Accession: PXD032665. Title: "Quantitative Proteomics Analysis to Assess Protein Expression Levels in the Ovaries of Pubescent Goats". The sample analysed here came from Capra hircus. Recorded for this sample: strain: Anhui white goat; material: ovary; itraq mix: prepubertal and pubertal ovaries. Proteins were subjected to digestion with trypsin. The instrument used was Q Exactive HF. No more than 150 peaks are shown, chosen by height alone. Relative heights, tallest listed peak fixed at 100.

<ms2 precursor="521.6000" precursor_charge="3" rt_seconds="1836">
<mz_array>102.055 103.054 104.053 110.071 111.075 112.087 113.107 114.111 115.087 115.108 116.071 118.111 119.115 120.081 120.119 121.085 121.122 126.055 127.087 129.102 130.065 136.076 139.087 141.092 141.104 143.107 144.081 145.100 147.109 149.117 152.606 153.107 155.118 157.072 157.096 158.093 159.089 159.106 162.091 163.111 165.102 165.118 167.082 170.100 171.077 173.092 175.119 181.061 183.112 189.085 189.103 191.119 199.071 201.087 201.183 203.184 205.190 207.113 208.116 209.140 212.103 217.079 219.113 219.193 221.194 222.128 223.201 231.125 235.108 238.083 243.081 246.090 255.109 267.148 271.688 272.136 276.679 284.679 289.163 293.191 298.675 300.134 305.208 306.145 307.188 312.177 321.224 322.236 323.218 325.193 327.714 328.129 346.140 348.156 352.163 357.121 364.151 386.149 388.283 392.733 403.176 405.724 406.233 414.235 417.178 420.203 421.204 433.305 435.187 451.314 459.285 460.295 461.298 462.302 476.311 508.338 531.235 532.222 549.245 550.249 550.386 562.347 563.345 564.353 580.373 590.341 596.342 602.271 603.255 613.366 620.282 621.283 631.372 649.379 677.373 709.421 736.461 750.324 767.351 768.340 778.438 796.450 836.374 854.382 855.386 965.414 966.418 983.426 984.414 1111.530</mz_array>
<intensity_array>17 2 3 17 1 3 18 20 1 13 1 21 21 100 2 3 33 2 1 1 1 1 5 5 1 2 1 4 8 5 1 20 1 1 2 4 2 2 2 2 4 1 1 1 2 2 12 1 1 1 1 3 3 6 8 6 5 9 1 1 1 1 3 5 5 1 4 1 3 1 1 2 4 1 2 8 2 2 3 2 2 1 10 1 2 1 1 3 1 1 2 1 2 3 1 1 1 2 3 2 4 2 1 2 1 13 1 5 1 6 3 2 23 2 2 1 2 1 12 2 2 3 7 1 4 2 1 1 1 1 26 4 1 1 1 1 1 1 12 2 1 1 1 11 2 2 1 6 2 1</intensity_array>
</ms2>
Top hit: FK(itraq8)ESFAEMNR (0.99)
Monoisotopic mass: 1561.7866 Da; Share of listed intensity explained: 44%; Cleavages seen: 8 of 9; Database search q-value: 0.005; Residues the ladder does not order: F1-K2
Ions assigned: y1 (175.119); y2 (289.163); y3 (420.203); y4 (549.245); y5 (620.282); y6 (767.351); y7 (854.382); y8 (983.426); b2 (580.373); b3 (709.421); b4 (796.450); y1-NH3 (158.093); y2-NH3 (272.136); y3-NH3 (403.176); y4-H2O (531.235); y4-NH3 (532.222); y5-H2O (602.271); y5-NH3 (603.255); y6-NH3 (750.324); y7-H2O (836.374); y8-H2O (965.414); b2-NH3 (563.345); b4-H2O (778.438); int. SFA (306.145); int. ESF-H2O (346.140); int. FAE (348.156); int. ESF (364.151); int. ESFA (435.187); int. K(itraq8)ES-H2O (631.372); int. K(itraq8)ES (649.379); immonium E (102.055); immonium M (104.053); immonium R-NH3 (112.087); reporter (113.107); reporter (114.111); reporter (115.108); reporter (118.111); reporter (119.115); reporter (120.119); reporter (121.122); y3+i (421.204); y4+i (550.249); b2-NH3+i (564.353); y5+i (621.283); y7+i (855.386); y8-H2O+i (966.418)